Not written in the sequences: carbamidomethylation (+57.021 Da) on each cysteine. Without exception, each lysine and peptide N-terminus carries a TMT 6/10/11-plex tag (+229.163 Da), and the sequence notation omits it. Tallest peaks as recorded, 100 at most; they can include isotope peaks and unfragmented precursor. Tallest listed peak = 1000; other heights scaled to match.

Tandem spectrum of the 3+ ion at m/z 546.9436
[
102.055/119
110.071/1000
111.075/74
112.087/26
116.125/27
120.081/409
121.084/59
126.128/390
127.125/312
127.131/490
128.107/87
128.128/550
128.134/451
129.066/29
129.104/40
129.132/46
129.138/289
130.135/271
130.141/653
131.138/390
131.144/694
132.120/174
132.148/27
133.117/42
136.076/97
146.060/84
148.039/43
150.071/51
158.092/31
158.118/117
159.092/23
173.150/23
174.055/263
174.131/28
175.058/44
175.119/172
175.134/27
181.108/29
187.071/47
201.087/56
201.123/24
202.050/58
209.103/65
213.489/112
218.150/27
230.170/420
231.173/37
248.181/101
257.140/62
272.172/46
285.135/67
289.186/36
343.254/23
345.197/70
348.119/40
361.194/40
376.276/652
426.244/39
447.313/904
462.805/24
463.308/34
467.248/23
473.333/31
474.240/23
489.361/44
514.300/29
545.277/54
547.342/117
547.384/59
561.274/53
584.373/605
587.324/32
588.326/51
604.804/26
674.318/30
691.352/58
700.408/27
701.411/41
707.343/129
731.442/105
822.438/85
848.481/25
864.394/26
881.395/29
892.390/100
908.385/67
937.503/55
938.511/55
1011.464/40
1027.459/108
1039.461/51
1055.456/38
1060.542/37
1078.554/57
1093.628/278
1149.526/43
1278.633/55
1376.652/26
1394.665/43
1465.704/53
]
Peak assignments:
| m/z | ion |
|---|---|
| 175.119 | y(1) +R |
| 467.248 | y(8)^2 |
| 1278.633 | y(11) +VDM |
| 1149.526 | b(8) |
| 158.092 | y(1)-NH3 |
| 674.318 | y(6)-H2O |
| 1376.652 | b(10)-NH3 |
| 112.087 | immonium R-NH3 |
| 120.081 | immonium F |
| 230.170 | cleaved tag |
| 126.128 | reporter ion |
| 127.125 | reporter ion |
| 127.131 | reporter ion |
| 128.128 | reporter ion |
| 128.134 | reporter ion |
| 129.132 | reporter ion |
| 129.138 | reporter ion |
| 130.135 | reporter ion |
| 130.141 | reporter ion |
| 131.138 | reporter ion |
| 131.144 | reporter ion |
| 121.084 | immonium F+i |
| 132.148 | reporter ion+i |
| 231.173 | cleaved tag+i |
Candidates, best first:
- MVDMLQDSFPAR (tentative)
Neutral mass: 1637.809 Da

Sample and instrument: Biological source: Homo sapiens. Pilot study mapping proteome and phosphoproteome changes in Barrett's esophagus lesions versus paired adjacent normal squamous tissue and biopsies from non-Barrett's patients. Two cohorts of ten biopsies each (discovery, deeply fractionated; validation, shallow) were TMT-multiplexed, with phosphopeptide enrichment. Sample details: material: esophageal biopsy; multiplexed: Barrett's esophagus, paired adjacent normal and non-Barrett's control biopsies. Proteins were cut into peptides with trypsin. Acquisition instrument: Q Exactive HF-X. The peak lists were processed by MaxQuant, which moves fragments of known charge to their 1+ m/z.